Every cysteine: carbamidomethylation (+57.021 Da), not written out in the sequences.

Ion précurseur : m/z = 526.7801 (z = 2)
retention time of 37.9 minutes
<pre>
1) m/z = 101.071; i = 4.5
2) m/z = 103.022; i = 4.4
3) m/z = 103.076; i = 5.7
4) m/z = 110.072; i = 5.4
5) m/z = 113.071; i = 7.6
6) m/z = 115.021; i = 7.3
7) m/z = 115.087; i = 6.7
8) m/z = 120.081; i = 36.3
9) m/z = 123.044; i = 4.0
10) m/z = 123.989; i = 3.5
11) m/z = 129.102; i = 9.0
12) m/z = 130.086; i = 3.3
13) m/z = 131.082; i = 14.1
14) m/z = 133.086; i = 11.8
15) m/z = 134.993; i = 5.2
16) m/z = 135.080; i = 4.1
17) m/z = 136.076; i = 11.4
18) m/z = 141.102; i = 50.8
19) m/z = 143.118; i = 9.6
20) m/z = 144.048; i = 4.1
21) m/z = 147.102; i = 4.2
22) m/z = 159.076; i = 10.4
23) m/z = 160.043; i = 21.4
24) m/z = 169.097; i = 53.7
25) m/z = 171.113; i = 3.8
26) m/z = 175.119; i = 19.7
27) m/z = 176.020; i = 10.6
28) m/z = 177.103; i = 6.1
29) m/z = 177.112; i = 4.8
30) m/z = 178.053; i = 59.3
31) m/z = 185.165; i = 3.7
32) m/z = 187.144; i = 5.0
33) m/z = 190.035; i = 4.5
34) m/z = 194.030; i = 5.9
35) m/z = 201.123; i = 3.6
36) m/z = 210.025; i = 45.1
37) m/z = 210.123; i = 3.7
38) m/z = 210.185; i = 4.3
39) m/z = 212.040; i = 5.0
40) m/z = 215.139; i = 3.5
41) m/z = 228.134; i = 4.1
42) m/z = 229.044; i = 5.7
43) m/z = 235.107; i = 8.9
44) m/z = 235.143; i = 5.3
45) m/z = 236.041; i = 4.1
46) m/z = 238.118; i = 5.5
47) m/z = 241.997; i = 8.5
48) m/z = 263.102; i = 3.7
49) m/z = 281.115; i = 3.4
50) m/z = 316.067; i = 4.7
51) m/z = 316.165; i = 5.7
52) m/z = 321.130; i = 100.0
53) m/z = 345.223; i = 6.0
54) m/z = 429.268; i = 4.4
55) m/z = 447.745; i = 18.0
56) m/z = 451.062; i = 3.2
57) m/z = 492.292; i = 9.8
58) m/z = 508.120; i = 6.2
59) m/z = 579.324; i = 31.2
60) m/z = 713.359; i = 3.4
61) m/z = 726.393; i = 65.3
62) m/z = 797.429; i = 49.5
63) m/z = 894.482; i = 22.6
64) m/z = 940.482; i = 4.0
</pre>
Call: GTPAFSFGIR (prob. 99%)
Modifications: none
Error: +0.5 ppm
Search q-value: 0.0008
Neutral mass: 1051.546 Da
Fragment assignments:
<pre>
1) m/z = 101.071; i = 4.5; id = none
2) m/z = 103.022; i = 4.4; id = none
3) m/z = 103.076; i = 5.7; id = none
4) m/z = 110.072; i = 5.4; id = none
5) m/z = 113.071; i = 7.6; id = none
6) m/z = 115.021; i = 7.3; id = none
7) m/z = 115.087; i = 6.7; id = none
8) m/z = 120.081; i = 36.3; id = F immonium
9) m/z = 123.044; i = 4.0; id = none
10) m/z = 123.989; i = 3.5; id = none
11) m/z = 129.102; i = 9.0; id = none
12) m/z = 130.086; i = 3.3; id = none
13) m/z = 131.082; i = 14.1; id = a2
14) m/z = 133.086; i = 11.8; id = none
15) m/z = 134.993; i = 5.2; id = none
16) m/z = 135.080; i = 4.1; id = none
17) m/z = 136.076; i = 11.4; id = none
18) m/z = 141.102; i = 50.8; id = none
19) m/z = 143.118; i = 9.6; id = none
20) m/z = 144.048; i = 4.1; id = none
21) m/z = 147.102; i = 4.2; id = none
22) m/z = 159.076; i = 10.4; id = b2
23) m/z = 160.043; i = 21.4; id = none
24) m/z = 169.097; i = 53.7; id = none
25) m/z = 171.113; i = 3.8; id = none
26) m/z = 175.119; i = 19.7; id = y1
27) m/z = 176.020; i = 10.6; id = none
28) m/z = 177.103; i = 6.1; id = none
29) m/z = 177.112; i = 4.8; id = none
30) m/z = 178.053; i = 59.3; id = none
31) m/z = 185.165; i = 3.7; id = none
32) m/z = 187.144; i = 5.0; id = none
33) m/z = 190.035; i = 4.5; id = none
34) m/z = 194.030; i = 5.9; id = none
35) m/z = 201.123; i = 3.6; id = none
36) m/z = 210.025; i = 45.1; id = none
37) m/z = 210.123; i = 3.7; id = none
38) m/z = 210.185; i = 4.3; id = none
39) m/z = 212.040; i = 5.0; id = none
40) m/z = 215.139; i = 3.5; id = none
41) m/z = 228.134; i = 4.1; id = a3
42) m/z = 229.044; i = 5.7; id = none
43) m/z = 235.107; i = 8.9; id = none
44) m/z = 235.143; i = 5.3; id = none
45) m/z = 236.041; i = 4.1; id = none
46) m/z = 238.118; i = 5.5; id = b3-18
47) m/z = 241.997; i = 8.5; id = none
48) m/z = 263.102; i = 3.7; id = none
49) m/z = 281.115; i = 3.4; id = none
50) m/z = 316.067; i = 4.7; id = none
51) m/z = 316.165; i = 5.7; id = internal PAF
52) m/z = 321.130; i = 100.0; id = none
53) m/z = 345.223; i = 6.0; id = y3
54) m/z = 429.268; i = 4.4; id = none
55) m/z = 447.745; i = 18.0; id = y8(2+)
56) m/z = 451.062; i = 3.2; id = none
57) m/z = 492.292; i = 9.8; id = y4
58) m/z = 508.120; i = 6.2; id = none
59) m/z = 579.324; i = 31.2; id = y5
60) m/z = 713.359; i = 3.4; id = none
61) m/z = 726.393; i = 65.3; id = y6
62) m/z = 797.429; i = 49.5; id = y7
63) m/z = 894.482; i = 22.6; id = y8
64) m/z = 940.482; i = 4.0; id = none
</pre>

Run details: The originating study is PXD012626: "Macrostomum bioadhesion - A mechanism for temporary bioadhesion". The specimen is from Macrostomum lignano. Sample conditions: strain: DV1; material: adhesive footprints. Proteins were cut into peptides with trypsin. Instrument used: Q Exactive. Fragmentation used: HCD.